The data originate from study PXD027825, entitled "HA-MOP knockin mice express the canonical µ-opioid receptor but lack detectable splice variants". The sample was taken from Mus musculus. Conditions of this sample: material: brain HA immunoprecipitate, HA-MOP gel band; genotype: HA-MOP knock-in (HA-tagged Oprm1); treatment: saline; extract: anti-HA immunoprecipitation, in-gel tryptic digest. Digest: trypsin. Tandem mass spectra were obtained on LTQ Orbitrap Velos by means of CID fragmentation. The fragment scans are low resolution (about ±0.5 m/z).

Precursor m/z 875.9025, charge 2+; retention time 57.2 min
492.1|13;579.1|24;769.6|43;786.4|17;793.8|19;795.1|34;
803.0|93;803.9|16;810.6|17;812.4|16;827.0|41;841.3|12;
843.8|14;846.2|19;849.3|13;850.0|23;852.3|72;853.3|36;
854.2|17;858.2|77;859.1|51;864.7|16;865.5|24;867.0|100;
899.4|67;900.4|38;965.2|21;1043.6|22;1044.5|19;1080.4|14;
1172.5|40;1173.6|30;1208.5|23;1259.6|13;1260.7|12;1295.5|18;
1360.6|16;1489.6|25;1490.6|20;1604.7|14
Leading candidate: VNELSKDIGSESTEDQ
Certainty: near certain, 99%
Also possible: none in contention
Modifications: none
Formula: C70H115N19O33
Monoisotopic mass: 1749.7905 Da
Error: -0.0 ppm
Intensity explained: 69%
Bond coverage: 13 of 15
Measured neutral mass: 1749.790 Da
Residues the ladder does not order: V1-N2, E3-L4
Fragment annotation:
867.0  precursor-H2O++
803.0  b15++
852.3  y8+
899.4  b8+
769.6  y14++
1172.5  b11+
900.4  b8+ iso1
853.3  y8+ iso1
795.1  y7+
1173.6  b11+ iso1
1489.6  b14+
579.1  y5+
1208.5  y11+
1043.6  b10+
965.2  y9+
1490.6  b14+ iso1
1044.5  b10+ iso1
1295.5  y12+
786.4  b7+
1360.6  b13+
1080.4  y10+
1604.7  b15+
492.1  y4+
1259.6  b12+
1260.7  b12+ iso1